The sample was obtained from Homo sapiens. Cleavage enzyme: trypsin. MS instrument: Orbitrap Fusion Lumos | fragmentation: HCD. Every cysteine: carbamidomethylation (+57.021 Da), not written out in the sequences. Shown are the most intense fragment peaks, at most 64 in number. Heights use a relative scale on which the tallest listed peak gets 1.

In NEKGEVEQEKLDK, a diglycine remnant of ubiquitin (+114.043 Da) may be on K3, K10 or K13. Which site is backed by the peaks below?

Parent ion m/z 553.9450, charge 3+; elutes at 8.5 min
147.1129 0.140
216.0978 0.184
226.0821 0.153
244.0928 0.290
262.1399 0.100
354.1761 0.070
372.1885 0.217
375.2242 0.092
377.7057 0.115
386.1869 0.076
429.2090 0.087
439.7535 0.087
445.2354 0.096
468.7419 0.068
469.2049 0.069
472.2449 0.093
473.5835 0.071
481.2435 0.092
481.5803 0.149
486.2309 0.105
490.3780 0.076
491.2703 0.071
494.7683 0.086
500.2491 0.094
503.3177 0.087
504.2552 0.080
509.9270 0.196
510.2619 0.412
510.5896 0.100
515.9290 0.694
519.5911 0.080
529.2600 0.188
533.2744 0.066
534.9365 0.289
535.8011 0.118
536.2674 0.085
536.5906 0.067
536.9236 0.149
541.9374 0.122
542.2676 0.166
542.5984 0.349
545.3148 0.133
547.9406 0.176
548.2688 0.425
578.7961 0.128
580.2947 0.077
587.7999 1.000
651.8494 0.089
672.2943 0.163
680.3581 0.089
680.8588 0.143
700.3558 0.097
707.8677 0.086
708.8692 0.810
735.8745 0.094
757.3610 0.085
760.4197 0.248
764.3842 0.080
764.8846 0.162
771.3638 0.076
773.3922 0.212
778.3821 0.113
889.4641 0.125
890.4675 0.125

It is K3, and not K10, that fits y10++ at 587.7999, b5 at 672.2943 and y6 at 760.4197. The ion evidence from y10++ at 587.7999, b5 at 672.2943 and y6 at 760.4197 matches a modified K3 and not a modification on K13. With the modification at K3, the peptide reads NEK(gg)GEVEQEKLDK.

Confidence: 0.99
Ions assigned:
y1	147.11
a2	216.10
b2-H2O	226.08
b2	244.09
y2	262.14
internal-EK(gg)-H2O	354.18
internal-EK(gg)	372.19
y3	375.22
b6++	386.19
internal-EK(gg)G	429.21
y7++	445.24
b3-NH3	469.20
b3	486.23
y8++	494.77
y4	503.32
y12+++	515.93
parent-H2O+++	547.94
parent-NH3+++	548.27
y10-H2O++	578.80
y10++	587.80
b5	672.29
y11-NH3++	700.36
y11++	708.87
b12++	757.36
y6	760.42
y12-H2O++	764.38
y12-NH3++	764.88
b6	771.36
y12++	773.39
y7	889.46
y7 M+1	890.47